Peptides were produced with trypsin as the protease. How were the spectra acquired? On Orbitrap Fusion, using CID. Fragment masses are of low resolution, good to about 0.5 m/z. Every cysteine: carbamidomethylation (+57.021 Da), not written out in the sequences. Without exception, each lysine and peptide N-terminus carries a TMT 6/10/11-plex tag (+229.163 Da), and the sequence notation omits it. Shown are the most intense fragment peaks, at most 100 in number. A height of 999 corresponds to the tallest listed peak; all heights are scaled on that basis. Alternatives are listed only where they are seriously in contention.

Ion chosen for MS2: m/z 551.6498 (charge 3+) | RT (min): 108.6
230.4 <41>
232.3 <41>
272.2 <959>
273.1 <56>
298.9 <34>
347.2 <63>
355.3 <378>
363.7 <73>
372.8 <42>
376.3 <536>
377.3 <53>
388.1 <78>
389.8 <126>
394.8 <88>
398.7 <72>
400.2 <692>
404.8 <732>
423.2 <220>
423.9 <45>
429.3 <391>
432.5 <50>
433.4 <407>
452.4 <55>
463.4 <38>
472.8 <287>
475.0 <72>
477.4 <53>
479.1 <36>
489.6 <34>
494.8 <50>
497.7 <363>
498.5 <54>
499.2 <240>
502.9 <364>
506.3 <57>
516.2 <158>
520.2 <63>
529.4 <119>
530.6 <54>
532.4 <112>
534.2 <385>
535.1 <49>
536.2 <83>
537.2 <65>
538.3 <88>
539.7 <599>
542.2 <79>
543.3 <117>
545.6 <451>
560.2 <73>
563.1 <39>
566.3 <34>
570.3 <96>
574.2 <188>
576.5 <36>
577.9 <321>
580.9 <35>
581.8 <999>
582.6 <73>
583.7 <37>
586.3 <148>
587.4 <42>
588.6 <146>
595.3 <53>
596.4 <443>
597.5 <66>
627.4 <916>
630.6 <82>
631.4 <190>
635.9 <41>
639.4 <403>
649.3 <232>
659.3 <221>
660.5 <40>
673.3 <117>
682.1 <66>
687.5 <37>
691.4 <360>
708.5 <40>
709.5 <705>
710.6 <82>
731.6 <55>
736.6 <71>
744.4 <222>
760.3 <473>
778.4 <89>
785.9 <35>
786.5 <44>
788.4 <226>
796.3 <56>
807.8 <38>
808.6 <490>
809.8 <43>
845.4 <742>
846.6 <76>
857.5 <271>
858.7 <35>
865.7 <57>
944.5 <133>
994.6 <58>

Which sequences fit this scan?
GPLVLVGECVQPR [high, 99%]

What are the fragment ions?
* 272.2 = y2
* 394.8 = y6++
* 400.2 = y3
* 404.8 = b6++
* 423.2 = y7++
* 433.4 = b7++
* 472.8 = y8++
* 497.7 = b8++
* 499.2 = y4
* 529.4 = y9++
* 545.6 = p-H2O+++
* 577.9 = b9++
* 596.4 = b4
* 597.5 = b4 isotope
* 627.4 = b10++
* 659.3 = y5
* 660.5 = y5 isotope
* 691.4 = b11++
* 709.5 = b5
* 710.6 = b5 isotope
* 788.4 = y6
* 808.6 = b6
* 809.8 = b6 isotope
* 845.4 = y7
* 846.6 = y7 isotope
* 865.7 = b7
* 944.5 = y8
* 994.6 = b8

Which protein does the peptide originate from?
Leucine-rich repeat and WD repeat-containing protein 1 (PAPYR_3887, A0ABQ8UNY5), residues 412 to 424.

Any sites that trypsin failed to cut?
Missed cleavages: none.